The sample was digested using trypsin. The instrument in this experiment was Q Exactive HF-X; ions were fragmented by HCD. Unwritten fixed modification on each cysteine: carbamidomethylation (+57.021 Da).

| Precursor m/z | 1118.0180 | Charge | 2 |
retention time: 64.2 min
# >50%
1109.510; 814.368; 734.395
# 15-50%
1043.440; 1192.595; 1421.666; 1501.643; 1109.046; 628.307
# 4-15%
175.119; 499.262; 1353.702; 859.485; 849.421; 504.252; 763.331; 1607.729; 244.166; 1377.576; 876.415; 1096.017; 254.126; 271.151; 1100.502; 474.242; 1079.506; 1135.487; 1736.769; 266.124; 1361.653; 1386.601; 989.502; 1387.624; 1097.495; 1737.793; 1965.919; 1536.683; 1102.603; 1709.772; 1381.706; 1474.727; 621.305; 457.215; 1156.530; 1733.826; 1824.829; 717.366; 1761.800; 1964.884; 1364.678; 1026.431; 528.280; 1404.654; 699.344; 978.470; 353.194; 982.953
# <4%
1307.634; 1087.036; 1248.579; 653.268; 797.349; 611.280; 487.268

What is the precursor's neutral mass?
2234.021 Da; that is (m/z − 1.00728) times 2.

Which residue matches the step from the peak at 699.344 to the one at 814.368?
The observed gap, 115.024, agrees with the residue mass of aspartate (D), 115.027.

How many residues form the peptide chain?
Number of residues: 21.

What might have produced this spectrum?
{"NRVEEADNDLTEDLFGGGGAR": "99%"}

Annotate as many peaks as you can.
175.119 -> y1+ | 474.242 -> y6+ | 621.305 -> y7+ | 734.395 -> y8+ | 849.421 -> y9+ | 978.470 -> y10+ | 1079.506 -> y11+ | 1192.595 -> y12+ | 1307.634 -> y13+ | 1421.666 -> y14+ | 1536.683 -> y15+ | 1607.729 -> y16+ | 1736.769 -> y17+ | 1964.884 -> y19+ | 982.953 -> y19++ | 271.151 -> b2+ | 499.262 -> b4+ | 628.307 -> b5+ | 699.344 -> b6+ | 814.368 -> b7+ | 1043.440 -> b9+ | 1156.530 -> b10+ | 1386.601 -> b12+ | 1501.643 -> b13+ | 1761.800 -> b15+ | 457.215 -> y6-NH3+ | 717.366 -> y8-NH3+ | 1404.654 -> y14-NH3+ | 254.126 -> b2-NH3+ | 353.194 -> b3-NH3+ | 611.280 -> b5-NH3+ | 797.349 -> b7-NH3+ | 1109.510 -> precursor-NH3++

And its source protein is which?
Eukaryotic translation initiation factor 3 30 kDa subunit (Esi_0403_0019, D7G0I5), residues 85 to 105.

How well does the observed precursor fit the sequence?
The deviation from the calculated m/z of 1118.0173 is +0.7 ppm.

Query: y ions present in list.
y1, y6, y7, y8, y9, y10, y11, y12, y13, y14, y15, y16, y17 and y19.